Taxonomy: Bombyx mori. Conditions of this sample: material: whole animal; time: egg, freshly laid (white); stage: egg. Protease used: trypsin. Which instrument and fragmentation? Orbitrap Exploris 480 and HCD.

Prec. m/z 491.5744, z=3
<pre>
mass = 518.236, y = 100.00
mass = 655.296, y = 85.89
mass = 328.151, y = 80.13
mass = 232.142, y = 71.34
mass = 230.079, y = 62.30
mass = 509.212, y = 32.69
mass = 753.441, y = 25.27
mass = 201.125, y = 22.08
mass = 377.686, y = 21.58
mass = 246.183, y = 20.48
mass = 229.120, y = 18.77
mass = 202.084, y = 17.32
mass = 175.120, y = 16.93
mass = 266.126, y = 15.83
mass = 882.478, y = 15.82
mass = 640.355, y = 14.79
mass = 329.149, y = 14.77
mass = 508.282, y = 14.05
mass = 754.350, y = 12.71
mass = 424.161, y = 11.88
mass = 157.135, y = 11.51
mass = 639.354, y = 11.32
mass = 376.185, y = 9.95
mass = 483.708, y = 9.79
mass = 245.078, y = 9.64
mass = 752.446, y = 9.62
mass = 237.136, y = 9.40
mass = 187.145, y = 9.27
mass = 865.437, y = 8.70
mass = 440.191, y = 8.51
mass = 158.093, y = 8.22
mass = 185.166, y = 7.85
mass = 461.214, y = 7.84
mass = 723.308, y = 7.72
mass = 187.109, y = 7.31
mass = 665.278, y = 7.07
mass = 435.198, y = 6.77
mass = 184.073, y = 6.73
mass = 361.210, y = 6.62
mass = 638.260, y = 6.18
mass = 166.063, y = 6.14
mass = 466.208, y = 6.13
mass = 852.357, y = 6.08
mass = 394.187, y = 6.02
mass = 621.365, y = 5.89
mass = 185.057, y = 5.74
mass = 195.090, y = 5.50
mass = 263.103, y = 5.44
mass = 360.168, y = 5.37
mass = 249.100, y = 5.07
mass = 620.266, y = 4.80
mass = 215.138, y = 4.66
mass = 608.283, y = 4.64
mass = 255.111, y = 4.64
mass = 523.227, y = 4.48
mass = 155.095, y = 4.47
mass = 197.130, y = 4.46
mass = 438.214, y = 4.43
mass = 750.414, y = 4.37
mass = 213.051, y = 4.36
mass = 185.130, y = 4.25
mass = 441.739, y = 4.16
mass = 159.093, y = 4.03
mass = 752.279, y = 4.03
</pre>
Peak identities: {"y(2) +VK": 246.18, "y(3) +D": 361.21, "y(4) +F": 508.28, "y(5) +L": 621.37, "y(6) +E": 750.41, "y(7) +D": 865.44, "b(2) +HQ": 266.13, "b(3) +Q": 394.19, "b(4) +D": 509.21, "b(4)^2": 255.11, "b(5) +V": 608.28, "b(6) +D": 723.31, "b(7) +E": 852.36, "b(2)-NH3": 249.10, "b(11)-NH3^2": 655.30}
Sequence: HQQDVDELFDVK
Probability: 0.99
Modified residues: none | Precursor mass error: +4.8 ppm | Intensity explained: 24%